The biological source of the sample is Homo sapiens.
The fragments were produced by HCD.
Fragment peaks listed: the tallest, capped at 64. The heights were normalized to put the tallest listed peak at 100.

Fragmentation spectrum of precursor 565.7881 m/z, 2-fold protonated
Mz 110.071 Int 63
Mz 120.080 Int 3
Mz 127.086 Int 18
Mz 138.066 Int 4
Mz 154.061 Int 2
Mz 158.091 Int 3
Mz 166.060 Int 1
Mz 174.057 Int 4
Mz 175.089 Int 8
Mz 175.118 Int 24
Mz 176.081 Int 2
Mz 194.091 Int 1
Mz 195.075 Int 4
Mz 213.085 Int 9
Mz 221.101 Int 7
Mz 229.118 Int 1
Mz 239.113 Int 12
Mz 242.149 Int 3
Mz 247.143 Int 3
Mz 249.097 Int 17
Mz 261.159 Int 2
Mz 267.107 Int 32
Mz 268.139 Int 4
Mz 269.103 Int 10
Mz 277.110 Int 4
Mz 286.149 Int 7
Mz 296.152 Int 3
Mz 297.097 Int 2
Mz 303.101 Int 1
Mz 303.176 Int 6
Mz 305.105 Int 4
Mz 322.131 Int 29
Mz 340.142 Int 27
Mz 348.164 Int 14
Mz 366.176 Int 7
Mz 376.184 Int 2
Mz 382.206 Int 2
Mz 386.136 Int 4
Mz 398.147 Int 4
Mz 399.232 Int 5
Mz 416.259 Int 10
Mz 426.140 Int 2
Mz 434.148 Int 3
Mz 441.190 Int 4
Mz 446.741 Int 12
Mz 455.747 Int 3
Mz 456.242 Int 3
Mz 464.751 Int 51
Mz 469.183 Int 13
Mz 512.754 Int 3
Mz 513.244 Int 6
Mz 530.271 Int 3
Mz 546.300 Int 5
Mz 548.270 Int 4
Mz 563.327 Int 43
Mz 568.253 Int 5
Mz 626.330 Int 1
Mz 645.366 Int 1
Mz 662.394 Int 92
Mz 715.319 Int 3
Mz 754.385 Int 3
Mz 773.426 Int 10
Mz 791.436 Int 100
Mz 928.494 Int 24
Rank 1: AMHEVFLQR (99%)
PTMs: none; Formula: C50H79N15O13S; Calculated mass: 1129.5702 Da; Protein: Sorting nexin-32 (SNX32, Q86XE0); Protein positions: 136-144; Protein's organism: Homo sapiens
What each peak is: imm(H) = 110.071; imm(F) = 120.080; y1-NH3 = 158.091; a2 = 175.089; y1 = 175.118; int(EV) = 229.118; int(HE-CO) = 239.113; int(LQ) = 242.149; int(VF) = 247.143; int(HE-H2O) = 249.097; int(FL) = 261.159; int(HE) = 267.107; int(MH) = 269.103; y2-NH3 = 286.149; y2 = 303.176; b3-H2O = 322.131; b3 = 340.142; int(HEV-H2O) = 348.164; int(HEV) = 366.176; int(EVF) = 376.184; int(MHE) = 398.147; y3-NH3 = 399.232; y3 = 416.259; a4 = 441.190; y7-H2O++ = 455.747; y7-NH3++ = 456.242; y7++ = 464.751; b4 = 469.183; int(HEVF) = 513.244; y8++ = 530.271; y4-NH3 = 546.300; y4 = 563.327; b5 = 568.253; y5-NH3 = 645.366; y5 = 662.394; b6 = 715.319; y6-H2O = 773.426; y6 = 791.436; y7 = 928.494